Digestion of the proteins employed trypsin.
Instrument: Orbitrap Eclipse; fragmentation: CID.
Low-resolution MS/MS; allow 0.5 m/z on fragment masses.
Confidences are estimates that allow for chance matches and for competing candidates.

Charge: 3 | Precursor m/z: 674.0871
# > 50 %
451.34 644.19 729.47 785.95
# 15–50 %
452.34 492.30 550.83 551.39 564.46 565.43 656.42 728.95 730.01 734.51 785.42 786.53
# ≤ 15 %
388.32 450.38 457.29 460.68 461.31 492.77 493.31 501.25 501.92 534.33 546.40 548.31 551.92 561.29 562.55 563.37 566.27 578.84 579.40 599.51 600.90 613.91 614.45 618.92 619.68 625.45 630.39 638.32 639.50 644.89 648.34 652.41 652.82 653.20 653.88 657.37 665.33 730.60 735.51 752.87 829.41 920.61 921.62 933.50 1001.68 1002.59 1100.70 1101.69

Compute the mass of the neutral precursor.
2019.239 Da, from (m/z − 1.00728) × 3.

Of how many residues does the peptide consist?
The peptide has 13 residues.

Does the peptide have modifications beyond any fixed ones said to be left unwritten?
Yes - a TMTpro tag on the N-terminus and a TMTpro tag on K13.

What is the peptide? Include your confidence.
(+304.21)-SPLQVTAVWGILK(+304.21)
Match confidence: 0.98

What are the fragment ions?
451.34 y1 | 452.34 y1 M+1 | 492.30 b7-18(2+) | 501.25 b7(2+) | 550.83 b8(2+) | 564.46 y2 | 565.43 y2 M+1 | 644.19 b9(2+) | 728.95 b11(2+) | 734.51 y4 | 735.51 y4 M+1 | 785.95 b12(2+) | 829.41 b5 | 920.61 y5 | 921.62 y5 M+1 | 1001.68 b7 | 1002.59 b7 M+1 | 1100.70 b8 | 1101.69 b8 M+1

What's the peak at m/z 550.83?
The ion b8(2+) accounts for m/z 550.83: the first 8 residues (SPLQVTAV), charge 2+.